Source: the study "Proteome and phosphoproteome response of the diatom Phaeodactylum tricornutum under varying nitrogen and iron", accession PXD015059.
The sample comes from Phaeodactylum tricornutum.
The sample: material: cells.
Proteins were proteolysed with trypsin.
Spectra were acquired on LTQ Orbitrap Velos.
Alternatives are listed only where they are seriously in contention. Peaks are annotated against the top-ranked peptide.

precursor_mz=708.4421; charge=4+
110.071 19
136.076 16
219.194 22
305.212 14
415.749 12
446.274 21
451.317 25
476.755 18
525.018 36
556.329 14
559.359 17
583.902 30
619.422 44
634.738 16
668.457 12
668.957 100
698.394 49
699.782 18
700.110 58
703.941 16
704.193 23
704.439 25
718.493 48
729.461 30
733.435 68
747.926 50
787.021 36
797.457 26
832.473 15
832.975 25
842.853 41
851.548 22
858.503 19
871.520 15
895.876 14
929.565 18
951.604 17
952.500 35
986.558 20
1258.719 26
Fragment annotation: y7^2 at 668.957 | b4 at 733.435 | y14^3 at 700.110 | b11^2 at 747.926 | b10^2 at 698.394 | y8^2 at 718.493 | y6^2 at 619.422 | y9^3 at 525.018 | y9^2 at 787.021 | y5^2 at 583.902 | b9 at 1258.719 | b12^2 at 797.457 | b13^2 at 832.975 | y1 at 451.317 | p-NH3^4 isotope at 704.439 | p-NH3^4 at 704.193 | y10^2 at 851.548 | Imm-H at 110.071 | b6 at 929.565 | y12^2 at 951.604 | p-H2O^4 at 703.941 | y12^3 at 634.738 | whole tag at 305.212
Possible identities:
- [+304.2054]-TVLDPVTVEHVVAGILK[+304.2054]K[+304.2054] - 0.99
Modifications: an iTRAQ 8-plex tag on the N-terminus, an iTRAQ 8-plex tag on K17 and an iTRAQ 8-plex tag on K18; Monoisotopic mass: 2829.7460 Da; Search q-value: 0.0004; Protein match: Biotin carboxylase (ACC2, B7GEB5); Species: Phaeodactylum tricornutum; Neutral mass: 2829.739 Da